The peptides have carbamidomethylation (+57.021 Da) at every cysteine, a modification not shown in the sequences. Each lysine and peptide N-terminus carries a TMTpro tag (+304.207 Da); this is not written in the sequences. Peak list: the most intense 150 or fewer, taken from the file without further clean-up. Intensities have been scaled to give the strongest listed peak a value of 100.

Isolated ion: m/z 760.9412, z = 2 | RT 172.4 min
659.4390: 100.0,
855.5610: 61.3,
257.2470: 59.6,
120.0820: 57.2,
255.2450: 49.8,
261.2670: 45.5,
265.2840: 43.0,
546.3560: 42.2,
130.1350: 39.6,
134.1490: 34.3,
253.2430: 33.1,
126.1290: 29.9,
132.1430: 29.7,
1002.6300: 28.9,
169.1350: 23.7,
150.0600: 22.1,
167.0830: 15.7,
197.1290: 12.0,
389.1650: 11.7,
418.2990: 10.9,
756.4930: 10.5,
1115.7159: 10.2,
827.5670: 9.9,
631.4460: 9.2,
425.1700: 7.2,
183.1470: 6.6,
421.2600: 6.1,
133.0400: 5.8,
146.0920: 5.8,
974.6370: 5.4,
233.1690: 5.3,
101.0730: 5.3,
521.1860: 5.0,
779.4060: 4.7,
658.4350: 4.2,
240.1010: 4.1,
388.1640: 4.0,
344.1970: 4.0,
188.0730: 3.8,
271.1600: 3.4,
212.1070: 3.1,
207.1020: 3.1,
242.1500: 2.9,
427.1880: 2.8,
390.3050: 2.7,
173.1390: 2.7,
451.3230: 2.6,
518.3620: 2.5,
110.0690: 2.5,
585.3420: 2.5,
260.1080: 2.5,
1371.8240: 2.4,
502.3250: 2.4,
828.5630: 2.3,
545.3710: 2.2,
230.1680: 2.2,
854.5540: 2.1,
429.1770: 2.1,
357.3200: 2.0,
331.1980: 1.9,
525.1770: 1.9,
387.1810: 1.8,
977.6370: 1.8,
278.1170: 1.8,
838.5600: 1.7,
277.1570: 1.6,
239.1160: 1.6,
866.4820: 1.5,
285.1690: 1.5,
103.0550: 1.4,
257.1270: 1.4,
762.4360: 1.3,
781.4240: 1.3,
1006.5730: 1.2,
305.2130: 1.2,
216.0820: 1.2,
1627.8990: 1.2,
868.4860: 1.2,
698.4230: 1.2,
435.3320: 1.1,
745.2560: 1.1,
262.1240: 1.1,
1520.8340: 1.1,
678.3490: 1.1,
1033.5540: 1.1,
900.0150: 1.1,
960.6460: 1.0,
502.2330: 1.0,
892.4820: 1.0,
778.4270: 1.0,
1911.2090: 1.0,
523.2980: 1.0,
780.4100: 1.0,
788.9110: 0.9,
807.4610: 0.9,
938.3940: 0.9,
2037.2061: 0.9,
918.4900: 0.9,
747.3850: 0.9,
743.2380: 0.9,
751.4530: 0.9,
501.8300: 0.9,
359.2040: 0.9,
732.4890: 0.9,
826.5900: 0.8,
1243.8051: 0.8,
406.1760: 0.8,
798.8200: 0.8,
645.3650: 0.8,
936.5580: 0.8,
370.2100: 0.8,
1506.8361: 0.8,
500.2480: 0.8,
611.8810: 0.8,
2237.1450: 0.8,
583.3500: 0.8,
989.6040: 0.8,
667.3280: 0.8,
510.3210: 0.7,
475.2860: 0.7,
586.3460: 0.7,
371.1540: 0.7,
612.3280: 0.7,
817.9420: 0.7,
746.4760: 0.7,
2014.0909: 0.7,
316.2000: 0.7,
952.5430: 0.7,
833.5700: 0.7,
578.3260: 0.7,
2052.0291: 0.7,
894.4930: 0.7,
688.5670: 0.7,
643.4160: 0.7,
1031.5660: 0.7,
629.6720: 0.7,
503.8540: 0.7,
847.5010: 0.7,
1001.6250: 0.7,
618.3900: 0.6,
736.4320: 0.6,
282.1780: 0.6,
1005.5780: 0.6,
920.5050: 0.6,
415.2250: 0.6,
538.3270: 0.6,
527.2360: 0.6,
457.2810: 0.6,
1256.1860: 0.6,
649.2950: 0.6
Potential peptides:
#1 LQLPVFLQQM (prob. 99%)
Modifications: only the fixed ones; Precursor mass error: -5.2 ppm; Matched intensity: 57%; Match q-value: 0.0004
Identified fragments: 659.4390 b3+, 855.5610 b5+, 120.0820 imm. F, 546.3560 b2+, 130.1350 reporter ion, 134.1490 reporter ion, 126.1290 reporter ion, 132.1430 reporter ion, 1002.6300 b6+, 169.1350 internal-PV-CO, 150.0600 y1+, 197.1290 internal-PV, 418.2990 b1+, 756.4930 b4+, 1115.7159 b7+, 827.5670 a5+, 631.4460 a3+, 974.6370 a6+, 388.1640 y3-H2O+, 344.1970 internal-PVF, 242.1500 internal-QL, 390.3050 a1+, 518.3620 a2+, 585.3420 internal-PVFLQ, 260.1080 y2-H2O+, 1371.8240 b9+, 828.5630 a5+ isotope, 278.1170 y2+, 305.2130 whole tag, 502.2330 y4-NH3+, 406.1760 y3+, 370.2100 internal-LQQ, 586.3460 internal-PVFLQ isotope, 457.2810 internal-LPVF, 649.2950 y5-NH3+

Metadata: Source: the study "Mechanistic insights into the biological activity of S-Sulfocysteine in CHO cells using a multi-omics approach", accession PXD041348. Sample species: Cricetulus griseus. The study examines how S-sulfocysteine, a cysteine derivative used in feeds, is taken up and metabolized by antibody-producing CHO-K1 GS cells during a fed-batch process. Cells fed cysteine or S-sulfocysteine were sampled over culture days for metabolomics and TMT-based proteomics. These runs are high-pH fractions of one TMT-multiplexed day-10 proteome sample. Sample conditions: run type: fraction series; strain: CHO-K1 GS; material: cells; extract: tryptic peptides, high pH reversed-phase fraction; fraction: fraction 4. Protease for the digest: trypsin. The instrument was timsTOF Pro.